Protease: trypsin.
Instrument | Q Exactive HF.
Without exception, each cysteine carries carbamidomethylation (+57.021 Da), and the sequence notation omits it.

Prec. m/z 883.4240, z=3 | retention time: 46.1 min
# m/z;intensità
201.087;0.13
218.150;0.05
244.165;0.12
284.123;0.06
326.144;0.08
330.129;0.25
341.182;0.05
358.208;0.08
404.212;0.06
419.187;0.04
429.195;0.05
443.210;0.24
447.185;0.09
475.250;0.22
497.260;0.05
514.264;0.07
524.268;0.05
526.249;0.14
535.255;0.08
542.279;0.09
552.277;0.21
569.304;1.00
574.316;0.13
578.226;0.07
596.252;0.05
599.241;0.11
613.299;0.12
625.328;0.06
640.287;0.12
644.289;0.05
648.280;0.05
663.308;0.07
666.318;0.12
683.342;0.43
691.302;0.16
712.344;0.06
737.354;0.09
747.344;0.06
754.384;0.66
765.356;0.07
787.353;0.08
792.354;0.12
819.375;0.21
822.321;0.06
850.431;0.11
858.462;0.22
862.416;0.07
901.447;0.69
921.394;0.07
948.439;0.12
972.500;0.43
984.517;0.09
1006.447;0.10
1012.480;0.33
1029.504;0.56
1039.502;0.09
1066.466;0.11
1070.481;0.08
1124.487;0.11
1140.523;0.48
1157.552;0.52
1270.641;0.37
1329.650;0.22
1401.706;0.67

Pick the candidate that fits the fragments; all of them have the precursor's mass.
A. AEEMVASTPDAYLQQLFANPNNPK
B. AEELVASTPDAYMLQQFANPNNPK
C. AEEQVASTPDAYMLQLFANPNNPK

Select B (AEELVASTPDAYMLQQFANPNNPK).

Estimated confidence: near certain, 99%
Fragment assignments: 244.165 is y2; 358.208 is y3; 569.304 is y5; 683.342 is y6; 754.384 is y7; 901.447 is y8; 1029.504 is y9; 1157.552 is y10; 1270.641 is y11; 1401.706 is y12; 201.087 is b2; 330.129 is b3; 443.210 is b4; 542.279 is b5; 341.182 is y3-NH3; 552.277 is y5-NH3; 666.318 is y6-NH3; 737.354 is y7-NH3; 1012.480 is y9-NH3; 1140.523 is y10-NH3; 524.268 is b5-H2O; 284.123 is int(PDA); 326.144 is int(NPN); 447.185 is int(PDAY); 578.226 is int(PDAYM)